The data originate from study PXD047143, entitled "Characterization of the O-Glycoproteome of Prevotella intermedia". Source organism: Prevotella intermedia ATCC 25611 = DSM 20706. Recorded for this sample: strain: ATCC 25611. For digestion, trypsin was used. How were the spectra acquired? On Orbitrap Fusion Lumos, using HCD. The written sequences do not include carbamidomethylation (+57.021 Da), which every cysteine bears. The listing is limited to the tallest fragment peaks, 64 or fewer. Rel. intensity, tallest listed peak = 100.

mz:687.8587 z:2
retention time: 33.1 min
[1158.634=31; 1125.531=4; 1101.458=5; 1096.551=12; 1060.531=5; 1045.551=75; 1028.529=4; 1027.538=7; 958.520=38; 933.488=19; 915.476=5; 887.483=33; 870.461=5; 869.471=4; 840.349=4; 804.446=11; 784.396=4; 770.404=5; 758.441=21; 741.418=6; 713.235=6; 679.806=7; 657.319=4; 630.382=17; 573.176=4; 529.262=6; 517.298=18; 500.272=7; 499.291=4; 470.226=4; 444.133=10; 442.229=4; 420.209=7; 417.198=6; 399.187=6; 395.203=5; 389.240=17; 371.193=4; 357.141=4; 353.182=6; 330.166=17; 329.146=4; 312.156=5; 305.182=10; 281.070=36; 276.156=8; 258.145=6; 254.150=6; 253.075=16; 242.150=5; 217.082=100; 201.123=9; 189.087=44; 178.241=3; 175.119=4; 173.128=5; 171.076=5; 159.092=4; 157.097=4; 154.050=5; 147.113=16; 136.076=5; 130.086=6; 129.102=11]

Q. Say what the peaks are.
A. 129.10 y(1)-H2O, 130.09 y(1)-NH3, 147.11 y(1), 173.13 internal-LS-CO, 189.09 a(2), 201.12 internal-LS, 217.08 b(2), 242.15 internal-QL, 258.15 y(2)-H2O, 276.16 y(2), 312.16 b(3)-H2O, 329.15 internal-AEQ, 330.17 b(3), 353.18 internal-EQL-H2O, 371.19 internal-EQL, 389.24 y(3), 399.19 b(4)-H2O, 417.20 b(4), 442.23 internal-AEQL, 470.23 b(5)-H2O, 499.29 y(4)-H2O, 500.27 y(4)-NH3, 517.30 y(4), 630.38 y(5), 741.42 y(6)-NH3, 758.44 y(6), 869.47 y(7)-H2O, 870.46 y(7)-NH3, 887.48 y(7), 958.52 y(8), 1027.54 y(9)-H2O, 1028.53 y(9)-NH3, 1045.55 y(9), 1158.63 y(10)

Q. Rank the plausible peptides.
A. SELSAEQLQLEK - 99%

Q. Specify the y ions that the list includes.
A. y1, y2, y3, y4, y5, y6, y7, y8, y9 and y10.